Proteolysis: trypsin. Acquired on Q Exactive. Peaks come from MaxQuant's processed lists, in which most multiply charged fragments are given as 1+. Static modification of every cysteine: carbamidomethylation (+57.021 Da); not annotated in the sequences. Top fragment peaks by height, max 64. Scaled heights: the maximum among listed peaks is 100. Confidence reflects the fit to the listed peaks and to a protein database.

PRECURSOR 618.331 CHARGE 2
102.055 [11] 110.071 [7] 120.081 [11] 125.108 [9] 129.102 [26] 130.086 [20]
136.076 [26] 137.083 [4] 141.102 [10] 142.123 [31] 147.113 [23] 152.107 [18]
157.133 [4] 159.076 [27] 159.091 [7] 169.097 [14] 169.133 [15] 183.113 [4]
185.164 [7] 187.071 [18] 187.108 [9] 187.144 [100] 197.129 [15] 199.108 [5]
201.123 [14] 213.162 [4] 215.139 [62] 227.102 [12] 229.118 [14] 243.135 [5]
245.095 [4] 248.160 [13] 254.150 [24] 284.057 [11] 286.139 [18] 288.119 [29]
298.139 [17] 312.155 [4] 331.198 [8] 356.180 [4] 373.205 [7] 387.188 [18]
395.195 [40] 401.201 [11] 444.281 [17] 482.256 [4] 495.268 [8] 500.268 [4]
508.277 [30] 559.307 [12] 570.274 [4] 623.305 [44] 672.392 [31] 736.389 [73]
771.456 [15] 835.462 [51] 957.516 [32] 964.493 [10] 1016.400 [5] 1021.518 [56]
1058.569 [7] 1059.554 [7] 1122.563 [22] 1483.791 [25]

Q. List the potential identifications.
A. LTGEVLDIM(ox)TK - 99%

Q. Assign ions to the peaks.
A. 102.055 imm E, 129.102 y1-H2O, 130.086 y1-NH3, 147.113 y1, 159.076 int TG, 187.071 int GE, 187.144 a2, 197.129 b2-H2O, 201.123 int EV-CO, 215.139 b2, 229.118 int EV, 248.160 y2, 254.150 b3-H2O, 286.139 int GEV, 288.119 int TGE, 312.155 y5++, 331.198 y3-CH4SO, 373.205 a4, 387.188 int TGEV, 395.195 y3, 401.201 b4, 444.281 y4-CH4SO, 482.256 b5-H2O, 500.268 b5, 508.277 y4, 559.307 y5-CH4SO, 623.305 y5, 672.392 y6-CH4SO, 736.389 y6, 771.456 y7-CH4SO, 835.462 y7, 957.516 y9-CH4SO, 964.493 y8, 1021.518 y9, 1058.569 y10-CH4SO, 1122.563 y10

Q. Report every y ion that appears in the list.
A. y1, y2, y3, y4, y5, y6, y7, y8, y9 and y10.

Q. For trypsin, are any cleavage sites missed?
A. The peptide contains none.

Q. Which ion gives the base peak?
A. The ion a2 accounts for m/z 187.144: the first 2 residues (LT), charge 1+, minus CO.

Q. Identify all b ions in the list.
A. b2, b4 and b5.